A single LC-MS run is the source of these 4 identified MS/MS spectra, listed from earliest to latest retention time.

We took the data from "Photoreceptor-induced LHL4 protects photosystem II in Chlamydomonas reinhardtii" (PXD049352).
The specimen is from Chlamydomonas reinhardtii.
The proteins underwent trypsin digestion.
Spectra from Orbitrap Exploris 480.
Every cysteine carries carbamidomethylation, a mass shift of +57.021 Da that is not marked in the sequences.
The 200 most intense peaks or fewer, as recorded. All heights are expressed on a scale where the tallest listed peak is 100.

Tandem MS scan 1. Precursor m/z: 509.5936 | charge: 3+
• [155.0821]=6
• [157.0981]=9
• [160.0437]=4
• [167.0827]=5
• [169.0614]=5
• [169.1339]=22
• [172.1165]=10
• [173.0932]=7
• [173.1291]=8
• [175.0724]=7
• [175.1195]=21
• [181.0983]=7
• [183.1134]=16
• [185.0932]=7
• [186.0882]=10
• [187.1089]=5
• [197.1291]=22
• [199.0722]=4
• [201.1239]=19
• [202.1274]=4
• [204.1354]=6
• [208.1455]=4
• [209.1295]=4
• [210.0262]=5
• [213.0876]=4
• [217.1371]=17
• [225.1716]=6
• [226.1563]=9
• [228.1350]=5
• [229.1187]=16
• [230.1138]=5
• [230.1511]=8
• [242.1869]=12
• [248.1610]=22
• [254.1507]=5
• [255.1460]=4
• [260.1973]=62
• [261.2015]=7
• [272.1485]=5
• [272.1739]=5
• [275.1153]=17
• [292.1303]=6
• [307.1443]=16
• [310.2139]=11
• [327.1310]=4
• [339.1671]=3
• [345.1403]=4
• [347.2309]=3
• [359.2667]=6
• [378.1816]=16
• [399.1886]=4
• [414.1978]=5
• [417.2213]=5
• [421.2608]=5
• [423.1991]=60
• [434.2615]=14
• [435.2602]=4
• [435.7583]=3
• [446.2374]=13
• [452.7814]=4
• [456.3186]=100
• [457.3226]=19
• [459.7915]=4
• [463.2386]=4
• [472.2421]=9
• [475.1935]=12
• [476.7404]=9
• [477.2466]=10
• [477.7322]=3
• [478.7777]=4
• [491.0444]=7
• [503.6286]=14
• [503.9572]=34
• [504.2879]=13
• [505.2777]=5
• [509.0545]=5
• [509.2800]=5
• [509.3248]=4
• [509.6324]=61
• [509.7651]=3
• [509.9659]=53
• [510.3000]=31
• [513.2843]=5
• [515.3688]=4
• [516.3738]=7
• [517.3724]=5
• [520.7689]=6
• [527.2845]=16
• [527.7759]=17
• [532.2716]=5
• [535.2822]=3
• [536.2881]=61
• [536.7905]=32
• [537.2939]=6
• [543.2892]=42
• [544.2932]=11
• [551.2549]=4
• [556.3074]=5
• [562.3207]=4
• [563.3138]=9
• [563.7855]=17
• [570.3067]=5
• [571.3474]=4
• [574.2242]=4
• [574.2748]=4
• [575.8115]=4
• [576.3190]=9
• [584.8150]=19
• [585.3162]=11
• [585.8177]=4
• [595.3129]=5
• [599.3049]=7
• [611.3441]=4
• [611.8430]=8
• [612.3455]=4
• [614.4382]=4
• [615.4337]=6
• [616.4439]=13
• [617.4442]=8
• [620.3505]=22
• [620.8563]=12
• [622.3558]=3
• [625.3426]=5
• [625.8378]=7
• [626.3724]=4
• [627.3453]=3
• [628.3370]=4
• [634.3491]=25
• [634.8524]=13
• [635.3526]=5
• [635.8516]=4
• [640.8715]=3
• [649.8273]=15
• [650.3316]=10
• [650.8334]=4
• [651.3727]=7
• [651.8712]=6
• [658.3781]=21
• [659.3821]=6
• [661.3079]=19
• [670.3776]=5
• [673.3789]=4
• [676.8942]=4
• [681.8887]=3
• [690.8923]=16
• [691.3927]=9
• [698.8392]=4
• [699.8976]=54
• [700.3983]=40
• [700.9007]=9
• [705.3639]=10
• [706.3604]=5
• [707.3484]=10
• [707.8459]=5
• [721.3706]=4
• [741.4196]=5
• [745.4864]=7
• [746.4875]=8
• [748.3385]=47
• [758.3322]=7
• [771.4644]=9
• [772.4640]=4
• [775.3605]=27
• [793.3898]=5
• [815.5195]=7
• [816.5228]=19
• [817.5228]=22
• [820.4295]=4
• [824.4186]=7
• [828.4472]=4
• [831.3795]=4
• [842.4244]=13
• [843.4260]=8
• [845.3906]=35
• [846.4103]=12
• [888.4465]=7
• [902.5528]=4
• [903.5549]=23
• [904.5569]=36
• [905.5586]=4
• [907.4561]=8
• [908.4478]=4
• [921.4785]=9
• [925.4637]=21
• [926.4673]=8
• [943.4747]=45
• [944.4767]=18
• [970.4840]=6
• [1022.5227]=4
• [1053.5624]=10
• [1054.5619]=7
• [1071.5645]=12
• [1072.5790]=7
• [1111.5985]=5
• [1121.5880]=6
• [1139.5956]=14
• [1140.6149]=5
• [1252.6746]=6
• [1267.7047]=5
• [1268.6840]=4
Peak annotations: 307.1443 (y2), 378.1816 (y3), 477.2466 (y4), 576.3190 (y5), 705.3639 (y6), 842.4244 (y7), 970.4840 (y8), 535.2822 (y9^2), 563.7855 (y10^2), 599.3049 (y11^2), 649.8273 (y12^2), 707.3484 (y13^2), 229.1187 (b2), 824.4186 (y7-H2O), 476.7404 (y8-H2O^2), 698.8392 (y13-NH3^2), 201.1239 (a2), 202.1274 (a2 iso1), 650.3316 (y12^2 iso1), 650.8334 (y12^2 iso2), 707.8459 (y13^2 iso1), 843.4260 (y7 iso1)
Leading candidate: LDTAGVQHEVVACK
Estimated confidence: 90%
Mods: only the fixed ones
Share of listed intensity explained: 10%
From protein: Protein BIG1 (CHLRE_09g392616v5, A8J071)
Protein positions: 132-145
Taxon: Chlamydomonas reinhardtii
Likely co-fragmented peptide: SVTKKPDLSDPVLK/3 at m/z 509.63, with 187.1089 (b2), 260.1973 (y2), 359.2667 (y3), 456.3186 (y4), 571.3474 (y5), 658.3781 (y6), 771.4644 (y7), 1071.5645 (b10)

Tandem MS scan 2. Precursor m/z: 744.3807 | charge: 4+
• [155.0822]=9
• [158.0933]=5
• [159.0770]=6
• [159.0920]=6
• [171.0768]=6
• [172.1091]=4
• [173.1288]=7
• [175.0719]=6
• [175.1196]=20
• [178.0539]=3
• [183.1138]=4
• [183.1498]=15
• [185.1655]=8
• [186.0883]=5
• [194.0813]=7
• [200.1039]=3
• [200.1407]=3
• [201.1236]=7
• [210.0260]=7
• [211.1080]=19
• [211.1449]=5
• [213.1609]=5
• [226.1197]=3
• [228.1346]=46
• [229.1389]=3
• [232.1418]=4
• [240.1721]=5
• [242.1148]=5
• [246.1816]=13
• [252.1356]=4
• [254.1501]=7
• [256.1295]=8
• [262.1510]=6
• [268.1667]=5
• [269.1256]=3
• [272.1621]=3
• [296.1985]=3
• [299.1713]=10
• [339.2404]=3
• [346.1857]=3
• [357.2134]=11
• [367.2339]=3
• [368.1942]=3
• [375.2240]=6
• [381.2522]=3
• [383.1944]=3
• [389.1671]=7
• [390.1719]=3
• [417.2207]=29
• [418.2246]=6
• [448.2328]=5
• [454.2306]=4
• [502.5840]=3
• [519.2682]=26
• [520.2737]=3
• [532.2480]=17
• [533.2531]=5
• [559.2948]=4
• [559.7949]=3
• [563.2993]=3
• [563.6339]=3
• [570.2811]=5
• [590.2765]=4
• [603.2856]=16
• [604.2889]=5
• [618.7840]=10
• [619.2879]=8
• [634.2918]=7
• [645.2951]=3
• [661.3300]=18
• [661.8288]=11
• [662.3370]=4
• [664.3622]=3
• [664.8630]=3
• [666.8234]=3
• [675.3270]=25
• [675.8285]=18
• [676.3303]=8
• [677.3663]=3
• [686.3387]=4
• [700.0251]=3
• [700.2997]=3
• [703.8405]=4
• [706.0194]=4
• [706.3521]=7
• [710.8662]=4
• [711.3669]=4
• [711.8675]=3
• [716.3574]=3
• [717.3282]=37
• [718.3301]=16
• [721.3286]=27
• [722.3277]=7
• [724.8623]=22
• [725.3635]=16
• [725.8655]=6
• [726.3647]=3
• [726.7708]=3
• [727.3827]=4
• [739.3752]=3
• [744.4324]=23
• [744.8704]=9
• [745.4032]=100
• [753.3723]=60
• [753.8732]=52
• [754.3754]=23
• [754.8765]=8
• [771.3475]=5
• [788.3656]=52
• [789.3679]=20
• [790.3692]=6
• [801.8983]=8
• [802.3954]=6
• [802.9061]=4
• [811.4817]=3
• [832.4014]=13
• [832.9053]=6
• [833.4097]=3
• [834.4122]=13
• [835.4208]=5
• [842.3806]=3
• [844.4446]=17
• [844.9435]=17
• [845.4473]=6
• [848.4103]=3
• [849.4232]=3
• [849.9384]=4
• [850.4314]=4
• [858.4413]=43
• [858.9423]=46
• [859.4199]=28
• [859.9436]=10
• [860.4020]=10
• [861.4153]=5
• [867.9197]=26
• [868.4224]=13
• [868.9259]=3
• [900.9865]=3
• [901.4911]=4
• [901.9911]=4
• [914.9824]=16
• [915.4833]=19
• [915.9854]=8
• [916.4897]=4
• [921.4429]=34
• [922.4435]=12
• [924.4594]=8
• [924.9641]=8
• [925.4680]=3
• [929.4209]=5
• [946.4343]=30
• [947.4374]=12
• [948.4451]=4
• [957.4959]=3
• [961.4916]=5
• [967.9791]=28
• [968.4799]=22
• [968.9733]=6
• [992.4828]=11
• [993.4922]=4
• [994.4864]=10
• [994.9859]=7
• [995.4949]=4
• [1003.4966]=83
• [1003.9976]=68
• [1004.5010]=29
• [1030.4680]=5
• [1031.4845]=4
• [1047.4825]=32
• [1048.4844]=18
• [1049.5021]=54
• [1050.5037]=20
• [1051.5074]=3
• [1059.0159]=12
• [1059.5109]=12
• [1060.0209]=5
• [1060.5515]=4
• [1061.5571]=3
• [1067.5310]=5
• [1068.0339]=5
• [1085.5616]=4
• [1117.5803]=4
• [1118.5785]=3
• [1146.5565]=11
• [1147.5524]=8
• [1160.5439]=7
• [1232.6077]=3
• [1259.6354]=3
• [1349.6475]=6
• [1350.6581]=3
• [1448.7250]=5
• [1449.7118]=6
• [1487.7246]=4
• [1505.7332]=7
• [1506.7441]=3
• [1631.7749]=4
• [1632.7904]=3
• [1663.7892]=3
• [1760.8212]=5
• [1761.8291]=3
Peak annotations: 175.1196 (y1), 232.1418 (y2), 346.1857 (y3), 417.2207 (y4), 532.2480 (y5), 603.2856 (y6), 717.3282 (y7), 788.3656 (y8), 946.4343 (y10), 1047.4825 (y11), 1146.5565 (y12), 1259.6354 (y13), 175.0719 (b2), 389.1671 (b4), 590.2765 (b11^2), 618.7840 (b12^2), 1349.6475 (b13), 675.3270 (b13^2), 1448.7250 (b14), 724.8623 (b14^2), 1505.7332 (b15), 753.3723 (b15^2), 502.5840 (b15^3), 801.8983 (b16^2), 858.4413 (b17^2), 914.9824 (b18^2), 158.0933 (y1-NH3), 700.2997 (y7-NH3), 842.3806 (y9-NH3), 256.1295 (b3-H2O), 1487.7246 (b15-H2O), 1085.5616 (b22-NH3^2), 254.1501 (internal-VGP), 268.1667 (internal-GPI), 367.2339 (internal-LVGP), 381.2522 (internal-GPII), 390.1719 (b4 iso1), 418.2246 (y4 iso1), 533.2531 (y5 iso1), 604.2889 (y6 iso1), 619.2879 (b12^2 iso1), 675.8285 (b13^2 iso1), 676.3303 (b13^2 iso2), 718.3301 (y7 iso1), 725.3635 (b14^2 iso1), 725.8655 (b14^2 iso2), 726.3647 (b14^2 iso3), 753.8732 (b15^2 iso1), 754.3754 (b15^2 iso2), 754.8765 (b15^2 iso3), 789.3679 (y8 iso1), 790.3692 (y8 iso2), 802.3954 (b16^2 iso1), 858.9423 (b17^2 iso1), 915.4833 (b18^2 iso1), 915.9854 (b18^2 iso2), 916.4897 (b18^2 iso3), 947.4374 (y10 iso1), 948.4451 (y10 iso2), 1048.4844 (y11 iso1), 1147.5524 (y12 iso1), 1350.6581 (b13 iso1), 1506.7441 (b15 iso1)
Leading candidate: SSVDPQKHDNAGLVGPIIVTSAANADANGR
Estimated confidence: 99%
Mods: none
Share of listed intensity explained: 39%
From protein: Ferroxidase-like protein (FOX1, Q8LL91)
Protein positions: 247-276
Taxon: Chlamydomonas reinhardtii

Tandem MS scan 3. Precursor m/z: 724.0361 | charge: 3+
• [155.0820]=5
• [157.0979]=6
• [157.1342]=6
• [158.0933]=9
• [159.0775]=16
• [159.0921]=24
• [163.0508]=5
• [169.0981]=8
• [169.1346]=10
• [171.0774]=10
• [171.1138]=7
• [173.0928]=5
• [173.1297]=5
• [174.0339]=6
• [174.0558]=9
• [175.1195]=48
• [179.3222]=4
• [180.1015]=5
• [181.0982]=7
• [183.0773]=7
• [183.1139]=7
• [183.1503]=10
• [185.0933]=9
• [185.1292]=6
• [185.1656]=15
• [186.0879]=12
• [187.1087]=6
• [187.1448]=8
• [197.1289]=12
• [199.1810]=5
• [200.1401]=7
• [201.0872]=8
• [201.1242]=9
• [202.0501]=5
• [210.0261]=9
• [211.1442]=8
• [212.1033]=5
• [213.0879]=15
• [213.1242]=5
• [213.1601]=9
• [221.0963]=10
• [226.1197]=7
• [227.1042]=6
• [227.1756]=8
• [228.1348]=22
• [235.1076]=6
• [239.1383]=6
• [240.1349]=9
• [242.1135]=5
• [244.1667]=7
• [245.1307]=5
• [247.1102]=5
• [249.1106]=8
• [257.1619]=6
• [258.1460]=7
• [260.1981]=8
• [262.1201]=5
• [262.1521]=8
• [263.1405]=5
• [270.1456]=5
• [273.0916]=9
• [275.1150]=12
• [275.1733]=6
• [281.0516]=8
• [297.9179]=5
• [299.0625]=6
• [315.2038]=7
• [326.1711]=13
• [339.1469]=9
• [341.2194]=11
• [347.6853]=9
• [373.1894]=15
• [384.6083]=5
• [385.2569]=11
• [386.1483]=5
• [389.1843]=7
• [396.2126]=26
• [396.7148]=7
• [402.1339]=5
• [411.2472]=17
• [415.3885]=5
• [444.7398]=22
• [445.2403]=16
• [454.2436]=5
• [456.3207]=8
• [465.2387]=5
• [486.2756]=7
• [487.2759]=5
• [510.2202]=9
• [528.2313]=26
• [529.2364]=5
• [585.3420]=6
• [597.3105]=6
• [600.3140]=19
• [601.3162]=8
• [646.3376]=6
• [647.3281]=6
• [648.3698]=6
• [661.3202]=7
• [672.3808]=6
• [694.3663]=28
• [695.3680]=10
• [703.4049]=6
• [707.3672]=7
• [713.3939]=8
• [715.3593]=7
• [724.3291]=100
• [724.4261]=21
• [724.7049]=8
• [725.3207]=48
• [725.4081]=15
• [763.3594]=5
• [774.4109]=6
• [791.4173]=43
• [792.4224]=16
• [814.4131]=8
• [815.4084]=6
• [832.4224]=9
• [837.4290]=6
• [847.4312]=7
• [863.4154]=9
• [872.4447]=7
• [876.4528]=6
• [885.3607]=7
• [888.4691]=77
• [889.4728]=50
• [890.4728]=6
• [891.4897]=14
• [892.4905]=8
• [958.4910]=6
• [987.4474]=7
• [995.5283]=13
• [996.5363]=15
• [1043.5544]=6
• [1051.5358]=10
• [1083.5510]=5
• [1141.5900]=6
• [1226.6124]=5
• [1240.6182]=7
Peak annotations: 175.1195 (y1), 411.2472 (y3), 597.3105 (y5), 694.3663 (y6), 347.6853 (y6^2), 791.4173 (y7), 396.2126 (y7^2), 888.4691 (y8), 444.7398 (y8^2), 1051.5358 (y9), 159.0775 (b2), 832.4224 (b8), 158.0933 (y1-NH3), 257.1619 (y2-NH3), 242.1135 (b3-H2O), 814.4131 (b8-H2O), 341.2194 (internal-QLV), 373.1894 (internal-PFQ), 486.2756 (internal-PFQL), 585.3420 (internal-PFQLV), 396.7148 (y7^2 iso1), 445.2403 (y8^2 iso1), 695.3680 (y6 iso1), 792.4224 (y7 iso1), 889.4728 (y8 iso1), 890.4728 (y8 iso2)
Leading candidate: SATSPFQLVSTYPPPADHVR
Estimated confidence: 90%
Mods: none
Share of listed intensity explained: 32%

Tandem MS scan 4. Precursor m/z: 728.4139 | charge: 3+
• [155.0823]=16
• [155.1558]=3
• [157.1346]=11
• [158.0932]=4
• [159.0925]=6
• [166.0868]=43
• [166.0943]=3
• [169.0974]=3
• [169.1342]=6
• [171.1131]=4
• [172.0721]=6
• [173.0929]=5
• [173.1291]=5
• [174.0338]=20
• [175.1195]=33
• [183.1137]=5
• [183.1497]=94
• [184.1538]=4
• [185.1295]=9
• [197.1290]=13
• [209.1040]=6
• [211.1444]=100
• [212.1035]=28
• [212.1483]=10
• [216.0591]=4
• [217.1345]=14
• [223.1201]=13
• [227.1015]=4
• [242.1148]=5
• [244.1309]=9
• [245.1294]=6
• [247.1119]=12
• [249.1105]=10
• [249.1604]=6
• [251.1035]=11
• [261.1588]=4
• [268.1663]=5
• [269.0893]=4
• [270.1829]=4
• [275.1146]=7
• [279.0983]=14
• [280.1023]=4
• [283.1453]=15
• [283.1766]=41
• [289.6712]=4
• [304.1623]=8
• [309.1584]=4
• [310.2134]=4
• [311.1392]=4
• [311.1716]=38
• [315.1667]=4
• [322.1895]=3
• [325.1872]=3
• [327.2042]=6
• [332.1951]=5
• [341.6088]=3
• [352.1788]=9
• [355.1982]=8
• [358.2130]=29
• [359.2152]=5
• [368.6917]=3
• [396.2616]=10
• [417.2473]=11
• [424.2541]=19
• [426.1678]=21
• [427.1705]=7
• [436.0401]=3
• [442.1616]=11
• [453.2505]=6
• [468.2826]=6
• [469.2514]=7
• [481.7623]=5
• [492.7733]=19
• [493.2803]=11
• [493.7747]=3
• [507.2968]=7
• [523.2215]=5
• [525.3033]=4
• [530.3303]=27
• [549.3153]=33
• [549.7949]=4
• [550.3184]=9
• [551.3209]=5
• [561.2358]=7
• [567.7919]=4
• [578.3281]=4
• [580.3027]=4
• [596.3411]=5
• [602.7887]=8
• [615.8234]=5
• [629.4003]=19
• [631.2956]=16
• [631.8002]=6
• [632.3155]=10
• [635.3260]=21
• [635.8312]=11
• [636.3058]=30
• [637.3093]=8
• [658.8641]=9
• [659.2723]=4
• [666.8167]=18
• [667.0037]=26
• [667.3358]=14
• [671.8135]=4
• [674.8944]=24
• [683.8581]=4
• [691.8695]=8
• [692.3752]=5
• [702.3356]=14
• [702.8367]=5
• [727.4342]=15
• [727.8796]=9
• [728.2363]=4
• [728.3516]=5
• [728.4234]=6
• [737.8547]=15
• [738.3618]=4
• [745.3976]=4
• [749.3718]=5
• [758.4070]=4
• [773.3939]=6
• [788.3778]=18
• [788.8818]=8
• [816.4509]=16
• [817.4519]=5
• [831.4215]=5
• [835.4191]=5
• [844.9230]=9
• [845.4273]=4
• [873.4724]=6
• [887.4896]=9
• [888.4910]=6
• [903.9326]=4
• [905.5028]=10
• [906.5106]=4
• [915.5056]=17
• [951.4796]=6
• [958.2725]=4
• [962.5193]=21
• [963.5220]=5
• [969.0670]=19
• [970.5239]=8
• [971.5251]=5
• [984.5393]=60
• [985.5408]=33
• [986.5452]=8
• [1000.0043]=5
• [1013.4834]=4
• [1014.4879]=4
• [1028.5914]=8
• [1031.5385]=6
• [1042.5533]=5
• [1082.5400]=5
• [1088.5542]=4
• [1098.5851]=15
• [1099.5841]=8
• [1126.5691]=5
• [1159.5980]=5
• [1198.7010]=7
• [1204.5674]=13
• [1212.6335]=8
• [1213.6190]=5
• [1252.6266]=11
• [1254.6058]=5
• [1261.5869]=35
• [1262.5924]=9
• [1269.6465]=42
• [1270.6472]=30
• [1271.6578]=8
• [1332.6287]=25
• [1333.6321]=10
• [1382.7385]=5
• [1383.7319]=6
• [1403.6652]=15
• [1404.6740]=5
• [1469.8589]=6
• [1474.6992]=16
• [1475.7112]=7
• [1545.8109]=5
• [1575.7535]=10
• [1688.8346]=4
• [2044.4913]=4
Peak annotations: 261.1588 (y2), 332.1951 (y3), 469.2514 (y4), 632.3155 (y5), 745.3976 (y6), 915.5056 (y8), 1028.5914 (y9), 1198.7010 (y11), 1469.8589 (y14), 969.0670 (y19^2), 247.1119 (b2), 1042.5533 (b11), 244.1309 (y2-NH3), 315.1667 (y3-NH3), 183.1137 (b2-CH4SO)
Leading candidate: VM[Oxidation]PSGILTGLGLLGLLYHANK
Estimated confidence: 90%
Mods: oxidation on M2
Share of listed intensity explained: 6%
From protein: Transmembrane protein 14 (CHLRE_09g387838v5, A0A2K3DDV7)
Protein positions: 84-104
Taxon: Chlamydomonas reinhardtii